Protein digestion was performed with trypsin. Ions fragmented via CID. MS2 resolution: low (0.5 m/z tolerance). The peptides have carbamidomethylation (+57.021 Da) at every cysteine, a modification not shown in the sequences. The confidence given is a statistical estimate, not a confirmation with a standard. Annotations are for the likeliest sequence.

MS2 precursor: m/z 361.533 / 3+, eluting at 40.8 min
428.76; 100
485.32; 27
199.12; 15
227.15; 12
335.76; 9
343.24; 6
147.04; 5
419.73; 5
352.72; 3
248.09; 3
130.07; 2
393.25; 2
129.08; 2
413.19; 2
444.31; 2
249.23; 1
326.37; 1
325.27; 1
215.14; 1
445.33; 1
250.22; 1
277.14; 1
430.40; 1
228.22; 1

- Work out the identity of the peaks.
  129.08: y1-H2O, 130.07: y1-NH3, 147.04: y1, 199.12: a2, 227.15: b2, 335.76: y6^2+, 393.25: y7^2+, 419.73: y8-H2O^2+, 428.76: y8^2+, 485.32: y9^2+

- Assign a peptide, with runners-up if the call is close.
  ILADLGHTDK (secure, 99%)